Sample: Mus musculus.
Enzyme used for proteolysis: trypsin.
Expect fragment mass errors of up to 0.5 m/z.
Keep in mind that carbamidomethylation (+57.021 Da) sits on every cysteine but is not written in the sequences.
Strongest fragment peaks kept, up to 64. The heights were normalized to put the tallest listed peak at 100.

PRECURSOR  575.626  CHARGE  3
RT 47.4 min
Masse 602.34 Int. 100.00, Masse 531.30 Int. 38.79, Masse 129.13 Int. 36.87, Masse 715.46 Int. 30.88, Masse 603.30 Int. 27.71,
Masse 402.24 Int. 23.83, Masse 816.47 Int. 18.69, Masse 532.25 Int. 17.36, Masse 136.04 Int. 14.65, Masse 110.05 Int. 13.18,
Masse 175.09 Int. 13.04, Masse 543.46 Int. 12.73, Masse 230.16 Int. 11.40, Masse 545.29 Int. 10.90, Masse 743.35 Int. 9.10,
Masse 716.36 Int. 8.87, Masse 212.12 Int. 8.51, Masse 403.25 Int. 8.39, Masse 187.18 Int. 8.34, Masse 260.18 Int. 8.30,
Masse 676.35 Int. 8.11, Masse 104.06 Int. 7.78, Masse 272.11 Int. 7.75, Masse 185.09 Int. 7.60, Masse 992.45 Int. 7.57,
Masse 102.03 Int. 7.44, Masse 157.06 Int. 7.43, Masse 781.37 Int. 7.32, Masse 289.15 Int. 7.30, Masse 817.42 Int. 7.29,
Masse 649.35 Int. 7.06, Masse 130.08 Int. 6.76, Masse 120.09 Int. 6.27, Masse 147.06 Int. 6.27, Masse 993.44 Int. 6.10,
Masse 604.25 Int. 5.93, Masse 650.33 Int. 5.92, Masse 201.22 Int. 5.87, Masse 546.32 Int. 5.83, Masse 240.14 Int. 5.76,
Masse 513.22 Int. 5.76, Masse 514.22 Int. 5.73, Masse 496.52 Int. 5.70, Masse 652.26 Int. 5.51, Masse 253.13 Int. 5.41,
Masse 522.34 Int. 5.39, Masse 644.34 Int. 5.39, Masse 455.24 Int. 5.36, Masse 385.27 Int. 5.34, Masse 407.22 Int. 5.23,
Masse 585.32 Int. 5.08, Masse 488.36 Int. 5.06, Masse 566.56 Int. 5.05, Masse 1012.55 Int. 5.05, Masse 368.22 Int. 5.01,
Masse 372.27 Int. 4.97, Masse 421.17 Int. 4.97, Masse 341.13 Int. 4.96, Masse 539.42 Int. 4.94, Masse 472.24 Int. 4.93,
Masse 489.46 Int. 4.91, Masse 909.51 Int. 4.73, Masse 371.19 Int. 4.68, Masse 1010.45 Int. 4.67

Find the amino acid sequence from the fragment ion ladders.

The precursor has m/z 575.626 and charge 3+, which gives a neutral mass of 1723.856 Da.

From a start of water plus a proton (19.018), the y ions read from the C-terminal end:
y1 175.09: +156.07 = R
y2 289.15: +114.06 = N
y3 402.24: +113.09 = L/I
y4 531.30: +129.06 = E
y5 602.34: +71.04 = A
y6 715.46: +113.12 = L/I
y7 816.47: +101.01 = T
Final y -> MH+: 908.39 = a gap, left open

b ladder from the N-terminus, baseline proton = 1.007:
b2 260.18: +259.17 = maybe C(+57.02) + V, or K/Q + M; order not shown
b(n) 652.26: +392.08 = a gap, left open
b(n) 781.37: +129.11 = E
b(n) 909.51: +128.14 = K/Q
b(n) 1010.45: +100.94 = T

The steps fix {259.17}{392.08}E(K/Q)TLAELNR, where a mass stands for residues that they leave open. L is written for L/I.

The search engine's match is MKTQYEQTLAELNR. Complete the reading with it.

259.17 = MK (calculated 259.135)
392.08 = TQY (calculated 392.170)
Peptide mass: 1723.856 Da (calculated).

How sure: confident
Peaks accounted for:
| m/z | ion |
|---|---|
| 602.34 | y5 |
| 531.30 | y4 |
| 715.46 | y6 |
| 603.30 | y5 M+1 |
| 402.24 | y3 |
| 816.47 | y7 |
| 532.25 | y4 M+1 |
| 136.04 | immonium Y |
| 175.09 | y1 |
| 716.36 | y6 M+1 |
| 403.25 | y3 M+1 |
| 260.18 | b2 |
| 272.11 | y2-NH3 |
| 992.45 | b8-H2O |
| 781.37 | b6 |
| 289.15 | y2 |
| 817.42 | y7 M+1 |
| 652.26 | b5 |
| 455.24 | b7++ |
| 385.27 | y3-NH3 |
| 585.32 | y5-NH3 |
| 472.24 | b4-NH3 |
| 909.51 | b7 |
| 1010.45 | b8 |